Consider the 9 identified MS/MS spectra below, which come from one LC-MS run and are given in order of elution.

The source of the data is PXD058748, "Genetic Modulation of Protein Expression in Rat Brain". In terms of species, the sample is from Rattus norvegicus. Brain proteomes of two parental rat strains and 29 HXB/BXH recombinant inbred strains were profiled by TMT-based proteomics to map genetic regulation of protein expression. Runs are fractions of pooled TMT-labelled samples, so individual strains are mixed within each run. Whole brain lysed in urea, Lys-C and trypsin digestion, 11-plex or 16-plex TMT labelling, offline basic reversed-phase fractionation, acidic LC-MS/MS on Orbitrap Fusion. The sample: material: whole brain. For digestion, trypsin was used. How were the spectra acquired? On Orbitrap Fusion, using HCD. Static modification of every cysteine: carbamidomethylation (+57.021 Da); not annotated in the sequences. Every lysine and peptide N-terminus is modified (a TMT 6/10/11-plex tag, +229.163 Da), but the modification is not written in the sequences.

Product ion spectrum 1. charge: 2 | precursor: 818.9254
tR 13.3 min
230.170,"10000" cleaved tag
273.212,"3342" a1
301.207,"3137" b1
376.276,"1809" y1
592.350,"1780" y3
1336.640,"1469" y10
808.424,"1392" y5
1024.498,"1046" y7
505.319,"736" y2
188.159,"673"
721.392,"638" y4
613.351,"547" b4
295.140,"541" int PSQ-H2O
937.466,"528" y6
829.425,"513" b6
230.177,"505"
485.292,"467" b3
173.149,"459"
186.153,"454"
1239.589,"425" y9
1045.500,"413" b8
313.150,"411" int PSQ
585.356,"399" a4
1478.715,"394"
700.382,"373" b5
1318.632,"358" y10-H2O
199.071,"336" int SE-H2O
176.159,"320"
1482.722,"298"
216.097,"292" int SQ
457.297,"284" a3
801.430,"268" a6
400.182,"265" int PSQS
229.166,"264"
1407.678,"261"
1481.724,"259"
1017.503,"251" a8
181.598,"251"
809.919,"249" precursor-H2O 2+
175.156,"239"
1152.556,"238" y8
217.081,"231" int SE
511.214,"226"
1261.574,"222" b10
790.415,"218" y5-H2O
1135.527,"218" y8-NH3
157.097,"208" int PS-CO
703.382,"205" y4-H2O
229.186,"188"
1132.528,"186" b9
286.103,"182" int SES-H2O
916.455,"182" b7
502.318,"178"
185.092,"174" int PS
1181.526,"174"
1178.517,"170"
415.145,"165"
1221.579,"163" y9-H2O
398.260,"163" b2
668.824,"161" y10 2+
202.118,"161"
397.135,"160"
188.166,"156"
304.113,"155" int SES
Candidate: APSQSESESEK (99%)
Modified residues: only the fixed ones
Intensity explained: 86%
Residues whose order the peaks leave open: none

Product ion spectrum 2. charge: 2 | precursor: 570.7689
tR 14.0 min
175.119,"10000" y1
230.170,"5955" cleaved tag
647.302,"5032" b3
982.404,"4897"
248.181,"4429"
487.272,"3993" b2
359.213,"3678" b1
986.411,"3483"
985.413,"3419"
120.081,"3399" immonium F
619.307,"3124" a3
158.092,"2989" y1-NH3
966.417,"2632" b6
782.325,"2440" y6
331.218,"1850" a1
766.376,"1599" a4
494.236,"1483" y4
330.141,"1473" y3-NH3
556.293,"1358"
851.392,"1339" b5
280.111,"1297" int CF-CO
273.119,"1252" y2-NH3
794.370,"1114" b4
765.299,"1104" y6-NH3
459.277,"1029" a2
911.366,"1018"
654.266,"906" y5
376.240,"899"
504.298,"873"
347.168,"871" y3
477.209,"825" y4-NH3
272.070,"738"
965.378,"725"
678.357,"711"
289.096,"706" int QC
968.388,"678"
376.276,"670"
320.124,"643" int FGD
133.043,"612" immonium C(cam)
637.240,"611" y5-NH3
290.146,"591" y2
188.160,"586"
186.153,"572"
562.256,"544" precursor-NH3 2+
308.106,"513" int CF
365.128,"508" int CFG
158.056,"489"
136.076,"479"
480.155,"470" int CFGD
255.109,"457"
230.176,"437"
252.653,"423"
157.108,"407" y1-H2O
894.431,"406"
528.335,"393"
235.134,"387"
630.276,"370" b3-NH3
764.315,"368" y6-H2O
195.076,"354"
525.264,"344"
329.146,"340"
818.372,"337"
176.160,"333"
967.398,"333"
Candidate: EQCFGDR (99%)
Modified residues: only the fixed ones
Intensity explained: 68%
Residues whose order the peaks leave open: none

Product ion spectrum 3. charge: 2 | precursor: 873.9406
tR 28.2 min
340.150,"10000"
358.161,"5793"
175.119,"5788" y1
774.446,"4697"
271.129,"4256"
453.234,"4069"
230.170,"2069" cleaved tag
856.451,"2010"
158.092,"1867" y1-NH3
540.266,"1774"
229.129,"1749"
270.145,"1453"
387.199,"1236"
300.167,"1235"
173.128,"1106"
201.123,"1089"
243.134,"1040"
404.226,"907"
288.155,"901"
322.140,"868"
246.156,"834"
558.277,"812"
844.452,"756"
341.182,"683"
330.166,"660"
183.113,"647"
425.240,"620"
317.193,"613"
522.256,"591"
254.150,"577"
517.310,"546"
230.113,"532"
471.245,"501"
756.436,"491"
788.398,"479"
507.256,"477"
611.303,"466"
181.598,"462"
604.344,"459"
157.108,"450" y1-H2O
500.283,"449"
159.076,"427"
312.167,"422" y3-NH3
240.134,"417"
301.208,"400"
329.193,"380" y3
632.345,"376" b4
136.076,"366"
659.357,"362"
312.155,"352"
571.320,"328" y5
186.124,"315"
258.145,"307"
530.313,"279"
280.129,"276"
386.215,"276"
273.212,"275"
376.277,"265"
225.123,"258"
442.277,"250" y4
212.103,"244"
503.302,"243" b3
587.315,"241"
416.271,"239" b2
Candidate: SVSEINSDDELPGR (90%)
Modified residues: only the fixed ones
Intensity explained: 17%
Residues whose order the peaks leave open: S1-V2, I5-D9, P12-G13

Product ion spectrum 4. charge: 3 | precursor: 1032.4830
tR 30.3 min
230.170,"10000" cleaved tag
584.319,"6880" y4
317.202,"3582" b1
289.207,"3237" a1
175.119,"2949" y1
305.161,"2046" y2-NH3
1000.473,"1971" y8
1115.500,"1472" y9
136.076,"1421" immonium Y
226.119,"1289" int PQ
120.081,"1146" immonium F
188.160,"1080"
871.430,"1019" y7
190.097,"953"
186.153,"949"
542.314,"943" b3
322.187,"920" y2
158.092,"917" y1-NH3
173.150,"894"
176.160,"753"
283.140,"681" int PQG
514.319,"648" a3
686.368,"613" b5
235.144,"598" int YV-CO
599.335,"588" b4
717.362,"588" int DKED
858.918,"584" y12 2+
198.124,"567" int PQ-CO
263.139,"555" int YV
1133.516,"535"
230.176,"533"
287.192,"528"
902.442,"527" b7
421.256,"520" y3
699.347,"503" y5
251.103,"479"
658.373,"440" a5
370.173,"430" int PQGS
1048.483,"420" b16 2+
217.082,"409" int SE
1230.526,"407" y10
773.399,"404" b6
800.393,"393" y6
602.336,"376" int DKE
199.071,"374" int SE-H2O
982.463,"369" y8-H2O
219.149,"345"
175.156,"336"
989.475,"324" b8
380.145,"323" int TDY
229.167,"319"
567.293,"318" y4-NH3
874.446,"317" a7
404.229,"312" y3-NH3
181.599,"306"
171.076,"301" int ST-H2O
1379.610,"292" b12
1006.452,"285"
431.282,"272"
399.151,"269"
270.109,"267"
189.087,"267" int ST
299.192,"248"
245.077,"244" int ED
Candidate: SPQGSSESTSSDKEDDEATDYVFR (99%)
Modified residues: only the fixed ones
Intensity explained: 85%
Residues whose order the peaks leave open: P2-Q3, T9-D12, K13-E14

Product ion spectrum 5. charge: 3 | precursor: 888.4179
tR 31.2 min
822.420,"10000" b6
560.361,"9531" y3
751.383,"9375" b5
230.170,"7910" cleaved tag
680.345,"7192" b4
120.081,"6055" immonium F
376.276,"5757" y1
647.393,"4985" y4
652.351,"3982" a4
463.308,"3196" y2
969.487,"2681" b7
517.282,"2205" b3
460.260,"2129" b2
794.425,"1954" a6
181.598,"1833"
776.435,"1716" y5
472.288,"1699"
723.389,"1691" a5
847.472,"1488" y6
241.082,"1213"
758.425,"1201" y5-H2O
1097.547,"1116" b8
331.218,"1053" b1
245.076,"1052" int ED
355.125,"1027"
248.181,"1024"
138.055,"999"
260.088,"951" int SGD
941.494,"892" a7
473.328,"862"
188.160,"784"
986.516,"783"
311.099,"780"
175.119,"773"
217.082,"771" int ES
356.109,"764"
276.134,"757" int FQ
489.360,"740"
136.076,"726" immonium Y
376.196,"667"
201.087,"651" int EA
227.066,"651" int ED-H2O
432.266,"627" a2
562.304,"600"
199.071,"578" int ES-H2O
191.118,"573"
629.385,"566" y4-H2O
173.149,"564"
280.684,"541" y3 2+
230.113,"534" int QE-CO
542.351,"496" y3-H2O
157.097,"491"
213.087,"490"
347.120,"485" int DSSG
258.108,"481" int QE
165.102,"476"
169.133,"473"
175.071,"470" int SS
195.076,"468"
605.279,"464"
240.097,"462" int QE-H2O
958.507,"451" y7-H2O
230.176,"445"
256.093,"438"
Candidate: TEGYAAFQEDSSGDEAESPSK (99%)
Modified residues: only the fixed ones
Intensity explained: 83%
Residues whose order the peaks leave open: E9-E15

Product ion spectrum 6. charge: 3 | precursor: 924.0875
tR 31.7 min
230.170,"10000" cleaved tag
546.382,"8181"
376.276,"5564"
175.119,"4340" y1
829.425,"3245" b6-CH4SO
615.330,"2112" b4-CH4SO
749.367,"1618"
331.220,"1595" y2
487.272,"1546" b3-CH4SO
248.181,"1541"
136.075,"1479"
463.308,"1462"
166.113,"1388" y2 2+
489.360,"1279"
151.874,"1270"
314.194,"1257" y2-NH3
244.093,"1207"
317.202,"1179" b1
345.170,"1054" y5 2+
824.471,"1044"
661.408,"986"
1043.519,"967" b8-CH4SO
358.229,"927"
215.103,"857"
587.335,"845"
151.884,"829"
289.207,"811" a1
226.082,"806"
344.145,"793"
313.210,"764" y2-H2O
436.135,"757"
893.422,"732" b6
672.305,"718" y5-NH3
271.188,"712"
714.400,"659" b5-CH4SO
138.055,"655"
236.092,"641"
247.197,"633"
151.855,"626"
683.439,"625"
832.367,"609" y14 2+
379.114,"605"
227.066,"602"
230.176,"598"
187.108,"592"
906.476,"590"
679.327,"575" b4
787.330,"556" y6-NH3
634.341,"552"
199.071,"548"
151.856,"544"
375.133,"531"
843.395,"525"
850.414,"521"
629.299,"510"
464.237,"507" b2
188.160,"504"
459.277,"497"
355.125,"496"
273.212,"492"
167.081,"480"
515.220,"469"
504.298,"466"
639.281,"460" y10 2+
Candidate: SM[Oxidation]SQVDVDSGIENMEVDENDRR (90%)
Modified residues: oxidation on M2
Intensity explained: 44%
Residues whose order the peaks leave open: S3-Q4, V5-D6, V7-D8, S9-E12, N13-D17, E18-D20

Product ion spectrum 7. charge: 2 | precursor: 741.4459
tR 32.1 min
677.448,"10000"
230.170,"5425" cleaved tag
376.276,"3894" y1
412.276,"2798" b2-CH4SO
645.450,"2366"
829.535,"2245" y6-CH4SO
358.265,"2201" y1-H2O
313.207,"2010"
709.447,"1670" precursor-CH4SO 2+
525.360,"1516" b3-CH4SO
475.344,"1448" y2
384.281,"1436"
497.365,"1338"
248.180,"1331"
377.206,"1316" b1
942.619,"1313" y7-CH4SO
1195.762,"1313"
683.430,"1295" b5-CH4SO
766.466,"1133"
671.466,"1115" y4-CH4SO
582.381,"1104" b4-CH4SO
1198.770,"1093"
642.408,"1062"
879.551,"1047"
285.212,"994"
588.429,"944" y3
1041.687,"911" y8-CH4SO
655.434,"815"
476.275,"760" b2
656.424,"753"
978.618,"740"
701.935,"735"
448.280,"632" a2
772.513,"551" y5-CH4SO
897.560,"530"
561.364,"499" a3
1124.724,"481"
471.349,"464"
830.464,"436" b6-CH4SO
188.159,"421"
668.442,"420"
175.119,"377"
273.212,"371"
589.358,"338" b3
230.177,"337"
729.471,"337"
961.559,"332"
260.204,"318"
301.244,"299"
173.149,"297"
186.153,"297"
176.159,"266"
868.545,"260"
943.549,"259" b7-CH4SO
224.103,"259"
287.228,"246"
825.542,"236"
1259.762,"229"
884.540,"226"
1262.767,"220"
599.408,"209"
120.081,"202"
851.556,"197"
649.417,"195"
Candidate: M[Oxidation]VIGTM[Oxidation]LVK (90%)
Modified residues: oxidation on M1 and oxidation on M6
Intensity explained: 47%
Residues whose order the peaks leave open: G4-M6

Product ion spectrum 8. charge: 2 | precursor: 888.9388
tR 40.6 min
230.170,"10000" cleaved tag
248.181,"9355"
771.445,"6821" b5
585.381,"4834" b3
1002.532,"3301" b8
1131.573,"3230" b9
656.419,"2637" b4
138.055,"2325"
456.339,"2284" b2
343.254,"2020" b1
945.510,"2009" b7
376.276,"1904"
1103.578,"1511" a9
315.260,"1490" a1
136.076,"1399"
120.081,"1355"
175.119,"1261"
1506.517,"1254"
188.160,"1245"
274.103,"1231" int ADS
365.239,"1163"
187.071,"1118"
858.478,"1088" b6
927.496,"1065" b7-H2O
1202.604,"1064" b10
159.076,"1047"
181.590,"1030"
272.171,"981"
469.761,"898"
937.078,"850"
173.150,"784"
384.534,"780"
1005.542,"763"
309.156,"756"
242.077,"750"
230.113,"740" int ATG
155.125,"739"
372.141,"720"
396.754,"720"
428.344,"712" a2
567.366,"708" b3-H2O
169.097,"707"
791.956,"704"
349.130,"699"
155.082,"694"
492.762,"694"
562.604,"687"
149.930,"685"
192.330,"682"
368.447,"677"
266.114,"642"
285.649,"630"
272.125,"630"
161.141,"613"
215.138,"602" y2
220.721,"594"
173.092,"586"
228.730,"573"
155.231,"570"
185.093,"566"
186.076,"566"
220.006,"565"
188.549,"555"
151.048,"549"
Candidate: LLEADSSGEATGDSVP (99%)
Modified residues: only the fixed ones
Intensity explained: 50%
Residues whose order the peaks leave open: T11-S14, V15-P16

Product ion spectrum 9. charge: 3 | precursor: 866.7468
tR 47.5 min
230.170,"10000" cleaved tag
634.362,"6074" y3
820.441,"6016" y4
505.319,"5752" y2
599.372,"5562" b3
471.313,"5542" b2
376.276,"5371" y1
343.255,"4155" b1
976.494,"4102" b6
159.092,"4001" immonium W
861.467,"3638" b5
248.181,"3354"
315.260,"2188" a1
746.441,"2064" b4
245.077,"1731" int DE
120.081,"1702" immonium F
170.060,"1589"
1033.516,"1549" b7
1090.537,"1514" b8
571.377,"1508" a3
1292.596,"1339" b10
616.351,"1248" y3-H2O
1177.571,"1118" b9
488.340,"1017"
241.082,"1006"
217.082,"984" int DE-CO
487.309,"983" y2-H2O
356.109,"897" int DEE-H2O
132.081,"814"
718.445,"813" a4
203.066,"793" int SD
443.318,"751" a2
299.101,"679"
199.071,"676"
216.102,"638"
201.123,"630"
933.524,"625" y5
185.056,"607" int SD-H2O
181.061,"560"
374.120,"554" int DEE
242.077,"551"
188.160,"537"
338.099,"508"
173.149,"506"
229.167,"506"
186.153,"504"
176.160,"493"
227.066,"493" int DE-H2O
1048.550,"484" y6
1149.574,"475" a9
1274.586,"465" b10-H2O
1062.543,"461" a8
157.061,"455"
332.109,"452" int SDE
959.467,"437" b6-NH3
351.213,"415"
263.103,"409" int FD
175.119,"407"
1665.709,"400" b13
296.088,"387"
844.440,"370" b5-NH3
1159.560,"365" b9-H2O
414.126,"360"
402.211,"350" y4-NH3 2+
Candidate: IQQFDDGGSDEEDIWEEK (99%)
Modified residues: only the fixed ones
Intensity explained: 84%
Residues whose order the peaks leave open: none